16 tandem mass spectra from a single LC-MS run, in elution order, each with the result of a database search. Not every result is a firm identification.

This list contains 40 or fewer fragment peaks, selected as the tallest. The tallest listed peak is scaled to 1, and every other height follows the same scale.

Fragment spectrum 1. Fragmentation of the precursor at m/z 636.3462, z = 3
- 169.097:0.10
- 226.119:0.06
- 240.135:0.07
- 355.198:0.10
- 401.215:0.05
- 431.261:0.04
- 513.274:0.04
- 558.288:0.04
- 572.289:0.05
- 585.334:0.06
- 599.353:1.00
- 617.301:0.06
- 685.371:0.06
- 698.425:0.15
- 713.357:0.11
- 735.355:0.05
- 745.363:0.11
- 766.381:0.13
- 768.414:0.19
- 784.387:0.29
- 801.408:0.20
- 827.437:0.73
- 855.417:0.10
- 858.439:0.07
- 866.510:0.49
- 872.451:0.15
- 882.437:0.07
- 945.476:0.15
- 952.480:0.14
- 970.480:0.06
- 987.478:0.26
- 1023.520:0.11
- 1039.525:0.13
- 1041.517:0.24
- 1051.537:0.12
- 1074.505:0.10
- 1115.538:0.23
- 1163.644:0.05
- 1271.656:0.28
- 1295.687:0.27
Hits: {"VSAPEKPSSSAPAVPAGLNK": "strong"}
Modifications: none
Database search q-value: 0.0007
From protein: dihydroxy-acid dehydratase (CHLRE_03g206600v5, A8IX80)
Location: 30-49
Species: Chlamydomonas reinhardtii
Peak labels:
mz,ion
599.353,y(6)
866.510,y(9)
1295.687,y(14)
1041.517,b(11)
768.414,y(16)-17^2
698.425,y(7)
872.451,b(19)-17^2
952.480,b(10)-18
1023.520,b(11)-18
169.097,b(2)-18
355.198,b(4)
240.135,b(3)-18
970.480,b(10)
226.119,int(PAG)
431.261,y(4)

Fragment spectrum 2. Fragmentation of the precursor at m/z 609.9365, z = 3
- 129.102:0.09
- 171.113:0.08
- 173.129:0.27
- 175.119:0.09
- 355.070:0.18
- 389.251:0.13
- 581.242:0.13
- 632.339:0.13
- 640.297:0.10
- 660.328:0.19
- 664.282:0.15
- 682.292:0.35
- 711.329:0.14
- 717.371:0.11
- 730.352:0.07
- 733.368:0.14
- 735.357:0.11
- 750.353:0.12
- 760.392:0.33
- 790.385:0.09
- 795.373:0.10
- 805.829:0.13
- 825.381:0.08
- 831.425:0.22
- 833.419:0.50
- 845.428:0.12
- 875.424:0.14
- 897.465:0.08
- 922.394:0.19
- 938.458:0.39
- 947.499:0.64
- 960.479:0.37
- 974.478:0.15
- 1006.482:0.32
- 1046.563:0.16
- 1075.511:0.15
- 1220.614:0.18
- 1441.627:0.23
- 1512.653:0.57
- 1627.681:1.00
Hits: {"SIDAGVDASDDQQDITR with a sodium ion in place of a proton (+21.982 Da); the site is not settled": "strong"}
Peak labels:
mz,ion
1627.681,y(15)
1512.653,y(14)
760.392,y(6)
173.129,a(2)
1441.627,y(13)
875.424,y(7)
389.251,y(3)
805.829,y(15)-17^2
632.339,y(5)
175.119,y(1)

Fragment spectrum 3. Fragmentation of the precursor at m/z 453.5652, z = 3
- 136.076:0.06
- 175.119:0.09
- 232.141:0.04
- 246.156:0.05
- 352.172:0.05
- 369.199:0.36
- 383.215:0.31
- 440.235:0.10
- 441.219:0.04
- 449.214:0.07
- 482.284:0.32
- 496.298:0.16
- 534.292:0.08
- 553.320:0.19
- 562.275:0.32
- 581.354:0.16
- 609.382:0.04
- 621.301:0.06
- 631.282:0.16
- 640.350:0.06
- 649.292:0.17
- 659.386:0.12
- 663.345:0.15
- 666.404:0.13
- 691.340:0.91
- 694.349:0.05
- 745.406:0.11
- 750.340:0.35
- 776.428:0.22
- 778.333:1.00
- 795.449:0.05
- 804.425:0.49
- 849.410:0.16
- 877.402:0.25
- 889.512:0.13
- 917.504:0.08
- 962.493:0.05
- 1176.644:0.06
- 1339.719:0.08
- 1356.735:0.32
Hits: {"[+27.9949]-RFTESEVIHGR": "weak", "RFT[+27.9949]ESEVIHGR": "very weak", "RFTES[+27.9949]EVIHGR": "very weak"}
Localization is not certain.
Peak labels for the leading candidate:
mz,ion
778.333,b(6)
369.199,y(3)
750.340,a(6)
482.284,y(4)
877.402,b(7)
649.292,b(5)
581.354,y(5)
849.410,a(7)
631.282,b(5)-18
175.119,y(1)
621.301,a(5)
352.172,y(3)-17
232.141,y(2)

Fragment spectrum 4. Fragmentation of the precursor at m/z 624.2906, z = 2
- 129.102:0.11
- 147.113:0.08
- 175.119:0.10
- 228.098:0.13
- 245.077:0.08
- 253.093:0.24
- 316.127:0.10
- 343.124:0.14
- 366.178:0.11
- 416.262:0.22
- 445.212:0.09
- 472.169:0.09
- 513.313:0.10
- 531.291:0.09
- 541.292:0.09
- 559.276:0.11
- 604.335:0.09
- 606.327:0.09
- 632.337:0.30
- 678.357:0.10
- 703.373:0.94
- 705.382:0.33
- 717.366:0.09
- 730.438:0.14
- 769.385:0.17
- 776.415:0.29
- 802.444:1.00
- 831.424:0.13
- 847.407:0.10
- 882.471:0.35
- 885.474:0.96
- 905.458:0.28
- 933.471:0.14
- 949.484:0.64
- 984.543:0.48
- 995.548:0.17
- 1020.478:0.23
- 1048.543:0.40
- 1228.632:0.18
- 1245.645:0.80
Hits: {"[+27.9949]-GAADEATSDALAK": "moderate"}
Peak labels:
mz,ion
705.382,y(7)
776.415,y(8)
905.458,y(9)
1020.478,y(10)
343.124,b(4)
228.098,b(3)
129.102,y(1)-18
604.335,y(6)
472.169,b(5)
147.113,y(1)

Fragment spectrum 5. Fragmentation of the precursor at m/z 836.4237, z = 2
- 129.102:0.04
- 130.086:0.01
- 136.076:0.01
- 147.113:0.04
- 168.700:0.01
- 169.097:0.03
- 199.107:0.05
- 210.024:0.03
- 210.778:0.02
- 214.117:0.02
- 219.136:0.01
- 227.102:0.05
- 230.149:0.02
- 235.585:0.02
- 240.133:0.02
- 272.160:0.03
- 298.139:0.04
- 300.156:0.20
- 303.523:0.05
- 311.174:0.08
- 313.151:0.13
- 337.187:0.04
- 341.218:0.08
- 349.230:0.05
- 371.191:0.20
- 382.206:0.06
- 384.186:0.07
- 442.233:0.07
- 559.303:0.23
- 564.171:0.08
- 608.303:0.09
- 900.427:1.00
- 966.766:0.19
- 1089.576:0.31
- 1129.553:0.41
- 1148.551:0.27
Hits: {"[+27.9949]-SALAATTKPDEPDSLK": "weak"}
Peak labels:
mz,ion
900.427,y(8)
1129.553,y(10)
559.303,y(5)
300.156,b(3)
371.191,b(4)
442.233,b(5)
227.102,int(EP)
199.107,int(EP-28)
129.102,y(1)-18
147.113,y(1)
272.160,a(3)
230.149,int(TK)
130.086,y(1)-17

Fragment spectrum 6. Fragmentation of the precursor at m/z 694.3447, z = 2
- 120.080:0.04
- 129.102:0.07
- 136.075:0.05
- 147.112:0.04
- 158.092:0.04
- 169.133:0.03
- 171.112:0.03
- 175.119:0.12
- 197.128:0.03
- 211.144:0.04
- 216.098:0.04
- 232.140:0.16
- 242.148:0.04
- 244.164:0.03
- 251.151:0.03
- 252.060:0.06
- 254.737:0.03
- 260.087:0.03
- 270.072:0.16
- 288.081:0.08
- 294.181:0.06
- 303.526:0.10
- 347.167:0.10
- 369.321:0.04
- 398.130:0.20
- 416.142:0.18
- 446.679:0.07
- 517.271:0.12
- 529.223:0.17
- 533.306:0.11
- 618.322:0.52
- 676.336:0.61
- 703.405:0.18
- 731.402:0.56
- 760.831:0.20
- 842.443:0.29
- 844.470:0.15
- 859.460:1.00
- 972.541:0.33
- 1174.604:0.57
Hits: {"[+27.9949]-DGSQLQLTAVDGR": "strong"}
Modifications: formylation on the N-terminus
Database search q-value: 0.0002
From protein: AAA+ ATPase domain-containing protein (CHLRE_12g485800v5, A8IL08)
Location: 153-165
Species: Chlamydomonas reinhardtii
Peak labels:
mz,ion
859.460,y(8)
731.402,y(7)
618.322,y(6)
972.541,y(9)
398.130,b(4)-18
416.142,b(4)
529.223,b(5)
270.072,b(3)-18
232.140,y(2)
517.271,y(5)
175.119,y(1)
347.167,y(3)
288.081,b(3)
242.148,int(QL)
216.098,int(SQ)
158.092,y(1)-17
260.087,a(3)
171.112,int(AV)

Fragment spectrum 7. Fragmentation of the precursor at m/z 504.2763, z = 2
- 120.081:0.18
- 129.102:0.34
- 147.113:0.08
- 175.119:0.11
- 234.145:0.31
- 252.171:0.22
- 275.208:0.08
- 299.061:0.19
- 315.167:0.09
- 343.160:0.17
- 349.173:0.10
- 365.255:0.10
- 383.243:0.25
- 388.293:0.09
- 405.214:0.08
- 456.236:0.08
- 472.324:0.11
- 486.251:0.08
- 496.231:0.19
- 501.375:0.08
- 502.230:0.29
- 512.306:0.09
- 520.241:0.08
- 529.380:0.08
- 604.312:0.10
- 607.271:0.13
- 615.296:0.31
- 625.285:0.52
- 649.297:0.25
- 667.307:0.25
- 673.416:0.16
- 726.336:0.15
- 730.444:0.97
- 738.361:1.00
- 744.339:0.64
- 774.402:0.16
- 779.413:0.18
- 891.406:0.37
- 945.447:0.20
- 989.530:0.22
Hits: {"[+27.9949]-LKLEFDSK": "strong"}
Modifications: formylation on the N-terminus
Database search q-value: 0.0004
Peak labels:
mz,ion
738.361,y(6)
625.285,y(5)
129.102,y(1)-18
234.145,y(2)
252.171,b(2)-18
496.231,y(4)
120.081,immonium F
774.402,b(6)
607.271,y(5)-18
365.255,b(3)-18
349.173,y(3)
512.306,b(4)
147.113,y(1)

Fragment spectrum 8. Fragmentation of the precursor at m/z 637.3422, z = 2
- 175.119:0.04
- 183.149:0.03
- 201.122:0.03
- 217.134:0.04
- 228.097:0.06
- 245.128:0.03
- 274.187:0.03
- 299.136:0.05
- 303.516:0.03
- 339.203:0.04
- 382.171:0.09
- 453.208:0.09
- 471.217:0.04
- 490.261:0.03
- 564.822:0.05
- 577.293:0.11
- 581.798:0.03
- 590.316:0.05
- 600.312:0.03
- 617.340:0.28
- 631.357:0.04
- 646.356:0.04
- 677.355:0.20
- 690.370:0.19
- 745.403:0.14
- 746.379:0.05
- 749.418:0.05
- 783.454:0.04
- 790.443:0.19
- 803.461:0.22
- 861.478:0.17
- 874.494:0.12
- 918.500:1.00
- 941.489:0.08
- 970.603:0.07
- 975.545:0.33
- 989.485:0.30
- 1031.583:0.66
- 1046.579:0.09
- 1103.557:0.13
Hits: {"[+27.9949]-GAAATALLSSEVR": "strong"}
Modifications: formylation on the N-terminus
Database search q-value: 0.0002
From protein: S1 motif domain-containing protein (CHLRE_12g490000v5, A0A2K3D261)
Location: 166-178
Species: Chlamydomonas reinhardtii
Peak labels:
mz,ion
975.545,y(9)
803.461,y(7)
690.370,y(6)
874.494,y(8)
577.293,y(5)
382.171,b(5)-18
453.208,b(6)-18
1046.579,y(10)
228.097,b(3)
299.136,b(4)
175.119,y(1)
471.217,b(6)
274.187,y(2)
490.261,y(4)

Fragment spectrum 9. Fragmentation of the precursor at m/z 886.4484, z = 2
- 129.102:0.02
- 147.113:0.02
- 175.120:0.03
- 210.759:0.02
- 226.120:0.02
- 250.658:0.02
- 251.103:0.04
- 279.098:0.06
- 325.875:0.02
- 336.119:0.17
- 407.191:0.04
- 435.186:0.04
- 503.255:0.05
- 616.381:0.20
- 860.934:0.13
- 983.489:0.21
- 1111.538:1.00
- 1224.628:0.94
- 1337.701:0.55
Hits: {"DYGVLIED[-18.0106]GPDAGVTLR": "very weak", "DYGVLIEDGPD[-18.0106]AGVTLR": "very weak"}
Localization is not certain.
Peak labels for the leading candidate:
mz,ion
1111.538,y(11)
1224.628,y(12)
1337.701,y(13)
616.381,y(6)
336.119,b(3)
279.098,b(2)
435.186,b(4)
407.191,a(4)
251.103,a(2)
175.120,y(1)

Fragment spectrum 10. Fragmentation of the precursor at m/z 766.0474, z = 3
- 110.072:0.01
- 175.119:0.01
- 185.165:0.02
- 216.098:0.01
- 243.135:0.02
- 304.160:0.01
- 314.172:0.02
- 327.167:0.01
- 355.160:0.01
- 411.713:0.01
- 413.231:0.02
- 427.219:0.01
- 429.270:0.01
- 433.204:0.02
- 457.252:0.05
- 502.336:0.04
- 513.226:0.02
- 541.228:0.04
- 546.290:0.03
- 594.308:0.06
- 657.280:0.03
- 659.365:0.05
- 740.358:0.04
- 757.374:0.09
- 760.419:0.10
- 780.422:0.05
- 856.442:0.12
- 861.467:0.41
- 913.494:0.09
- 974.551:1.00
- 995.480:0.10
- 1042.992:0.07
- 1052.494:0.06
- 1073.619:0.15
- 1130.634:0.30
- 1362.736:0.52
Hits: {"[+27.9949]-TLAVGC[+57.0215]HDLGQFIVYHPQGR": "very weak"}
Peak labels:
mz,ion
856.442,y(7)
757.374,y(6)
1052.494,b(10)
594.308,y(5)
457.252,y(4)
314.172,b(3)
243.135,b(2)
175.119,y(1)
110.072,immonium H

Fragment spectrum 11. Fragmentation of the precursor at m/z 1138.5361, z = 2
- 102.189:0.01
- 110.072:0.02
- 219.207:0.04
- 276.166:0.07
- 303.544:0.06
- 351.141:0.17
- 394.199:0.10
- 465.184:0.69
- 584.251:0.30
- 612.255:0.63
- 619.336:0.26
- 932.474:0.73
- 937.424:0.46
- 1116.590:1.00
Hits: {"SSSLNC[+57.0215]YAFEALPTDTLETR via the M+1 peak": "weak"}
Peak labels:
mz,ion
1116.590,y(10)
932.474,y(8)
619.336,y(5)
276.166,y(2)

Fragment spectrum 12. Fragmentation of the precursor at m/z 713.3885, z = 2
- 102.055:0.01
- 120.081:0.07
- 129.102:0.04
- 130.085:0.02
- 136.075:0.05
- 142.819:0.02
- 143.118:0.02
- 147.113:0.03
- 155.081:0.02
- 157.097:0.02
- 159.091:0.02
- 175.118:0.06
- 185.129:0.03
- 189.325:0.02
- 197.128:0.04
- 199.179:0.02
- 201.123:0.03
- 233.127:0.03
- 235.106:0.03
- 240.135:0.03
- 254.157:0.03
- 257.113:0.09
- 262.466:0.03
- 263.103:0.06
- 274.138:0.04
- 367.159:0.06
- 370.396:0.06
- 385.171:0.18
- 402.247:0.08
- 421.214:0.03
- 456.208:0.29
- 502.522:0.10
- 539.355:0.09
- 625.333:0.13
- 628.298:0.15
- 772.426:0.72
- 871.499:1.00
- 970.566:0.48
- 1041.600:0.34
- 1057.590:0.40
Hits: {"[+27.9949]-VEQAVVEQLGVAR": "strong"}
Modifications: formylation on the N-terminus
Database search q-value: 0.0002
Peak labels:
mz,ion
871.499,y(8)
772.426,y(7)
970.566,y(9)
1041.600,y(10)
456.208,b(4)
385.171,b(3)
257.113,b(2)
402.247,y(4)
175.118,y(1)
367.159,b(3)-18
129.102,int(GV-28)
157.097,int(GV)
102.055,immonium E

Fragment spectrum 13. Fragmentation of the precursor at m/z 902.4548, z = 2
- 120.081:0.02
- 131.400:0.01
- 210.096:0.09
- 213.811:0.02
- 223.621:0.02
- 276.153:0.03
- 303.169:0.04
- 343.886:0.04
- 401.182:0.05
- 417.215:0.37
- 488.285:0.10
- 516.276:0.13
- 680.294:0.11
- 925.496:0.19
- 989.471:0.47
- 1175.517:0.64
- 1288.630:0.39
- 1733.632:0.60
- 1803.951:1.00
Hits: {"[+42.0106]-IFNVLGEPVDNM[+15.9949]GNVK": "weak"}
Peak labels:
mz,ion
1175.517,y(11)
989.471,y(9)
1288.630,y(12)
417.215,b(3)
516.276,b(4)
488.285,a(4)
303.169,b(2)
120.081,immonium F

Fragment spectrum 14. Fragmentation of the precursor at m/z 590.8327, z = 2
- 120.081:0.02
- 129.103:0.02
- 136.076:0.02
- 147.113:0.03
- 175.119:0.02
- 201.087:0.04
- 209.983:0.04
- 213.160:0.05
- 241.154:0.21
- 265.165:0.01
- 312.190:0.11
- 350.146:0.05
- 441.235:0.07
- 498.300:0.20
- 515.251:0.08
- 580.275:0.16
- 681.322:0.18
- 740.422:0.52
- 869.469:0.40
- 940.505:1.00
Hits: {"[+27.9949]-VIAEIEHTLK": "strong"}
Modifications: formylation on the N-terminus
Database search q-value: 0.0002
Peak labels:
mz,ion
940.505,y(8)
740.422,y(6)
869.469,y(7)
241.154,b(2)
498.300,y(4)
312.190,b(3)
441.235,b(4)
213.160,a(2)
201.087,int(AE)
147.113,y(1)
129.103,y(1)-18

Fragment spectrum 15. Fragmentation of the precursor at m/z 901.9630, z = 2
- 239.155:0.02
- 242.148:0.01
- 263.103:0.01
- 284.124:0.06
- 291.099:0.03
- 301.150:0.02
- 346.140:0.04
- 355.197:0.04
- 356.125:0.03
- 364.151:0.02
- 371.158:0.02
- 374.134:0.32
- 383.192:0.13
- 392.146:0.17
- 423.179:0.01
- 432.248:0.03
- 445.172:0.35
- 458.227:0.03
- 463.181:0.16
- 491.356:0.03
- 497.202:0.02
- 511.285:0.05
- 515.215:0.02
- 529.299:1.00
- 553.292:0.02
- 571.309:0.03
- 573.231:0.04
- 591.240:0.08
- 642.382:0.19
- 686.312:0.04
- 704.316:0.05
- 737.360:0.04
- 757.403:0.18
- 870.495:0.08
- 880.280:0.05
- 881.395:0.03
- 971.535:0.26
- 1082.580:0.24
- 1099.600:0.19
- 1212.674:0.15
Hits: {"[+27.9949]-DFTAQIQTLDIPGEVK": "strong"}
Modifications: formylation on the N-terminus
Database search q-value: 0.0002
Peak labels:
mz,ion
529.299,y(5)
445.172,b(4)-18
374.134,b(3)-18
971.535,y(9)
1082.580,y(10)-17
642.382,y(6)
1099.600,y(10)
757.403,y(7)
392.146,b(3)
463.181,b(4)
1212.674,y(11)
383.192,int(DIPG)
591.240,b(5)
870.495,y(8)
284.124,int(PGE)
704.316,b(6)
511.285,y(5)-18
686.312,b(6)-18
573.231,b(5)-18
291.099,b(2)
458.227,int(QTLD)
432.248,y(4)
301.150,int(TAQ)
364.151,a(3)
242.148,int(QI)
263.103,a(2)

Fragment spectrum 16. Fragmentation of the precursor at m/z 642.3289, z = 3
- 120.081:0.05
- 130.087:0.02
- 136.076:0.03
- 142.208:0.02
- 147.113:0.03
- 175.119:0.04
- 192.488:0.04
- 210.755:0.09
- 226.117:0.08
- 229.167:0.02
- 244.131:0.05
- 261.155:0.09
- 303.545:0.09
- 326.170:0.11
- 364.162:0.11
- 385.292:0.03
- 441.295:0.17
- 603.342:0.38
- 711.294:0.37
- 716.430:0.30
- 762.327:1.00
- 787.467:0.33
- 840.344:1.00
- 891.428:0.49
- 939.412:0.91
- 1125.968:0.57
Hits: {"[+27.9949]-ADRPQDEVAQAIASALNK": "very weak"}
Peak labels:
mz,ion
840.344,b(7)
939.412,b(8)
603.342,y(6)
711.294,b(6)
787.467,y(8)
716.430,y(7)
261.155,y(2)
226.117,int(PQ)
244.131,y(2)-17
147.113,y(1)
130.087,y(1)-17

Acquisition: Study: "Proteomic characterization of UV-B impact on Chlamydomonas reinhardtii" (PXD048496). Origin (species): Chlamydomonas reinhardtii. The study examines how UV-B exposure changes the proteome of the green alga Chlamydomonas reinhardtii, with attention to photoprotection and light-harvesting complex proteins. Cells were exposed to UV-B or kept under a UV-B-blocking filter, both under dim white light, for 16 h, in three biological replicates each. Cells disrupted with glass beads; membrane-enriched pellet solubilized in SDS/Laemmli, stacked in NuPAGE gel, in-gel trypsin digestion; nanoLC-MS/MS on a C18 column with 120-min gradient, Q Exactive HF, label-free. Recorded for this sample: material: cells, membrane-enriched pellet; treatment: control (UV-B blocked); time: 16 h; medium: High Salt Medium. The protease here was trypsin. What were the spectra measured on? Q Exactive HF.